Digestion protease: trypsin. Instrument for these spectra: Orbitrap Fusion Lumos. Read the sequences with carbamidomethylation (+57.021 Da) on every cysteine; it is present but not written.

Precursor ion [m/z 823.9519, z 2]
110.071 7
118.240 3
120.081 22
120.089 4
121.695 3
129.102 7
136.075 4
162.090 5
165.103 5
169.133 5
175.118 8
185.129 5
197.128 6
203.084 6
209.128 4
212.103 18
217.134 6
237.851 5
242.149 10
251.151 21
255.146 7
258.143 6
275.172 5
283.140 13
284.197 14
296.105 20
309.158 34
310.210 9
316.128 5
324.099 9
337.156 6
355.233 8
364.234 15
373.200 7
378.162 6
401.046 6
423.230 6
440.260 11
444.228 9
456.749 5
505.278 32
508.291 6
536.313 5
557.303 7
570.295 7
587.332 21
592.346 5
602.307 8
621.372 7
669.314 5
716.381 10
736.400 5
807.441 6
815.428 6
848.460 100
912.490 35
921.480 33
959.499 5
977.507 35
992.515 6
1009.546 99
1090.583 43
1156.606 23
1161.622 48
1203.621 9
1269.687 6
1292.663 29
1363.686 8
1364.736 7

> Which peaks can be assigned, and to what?
175.118  y1
536.313  y4
848.460  y7
977.507  y8
1090.583  y9
1161.622  y10
1292.663  y11
1363.686  y12
284.197  b3
355.233  b4
959.499  y8-H2O
992.515  b10-H2O
815.428  precursor-NH3++
242.149  int GLA
120.081  imm F

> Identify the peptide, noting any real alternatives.
LGLAMALEPNTTFLR - 99%

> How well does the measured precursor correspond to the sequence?
The theoretical value, m/z 823.9504, yields a relative error of +1.9 ppm.

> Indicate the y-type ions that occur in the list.
y1, y4, y7, y8, y9, y10, y11 and y12.

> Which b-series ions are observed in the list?
b3 and b4.

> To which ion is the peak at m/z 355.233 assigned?
m/z 355.233 = b4; the first 4 residues (LGLA), charge 1+.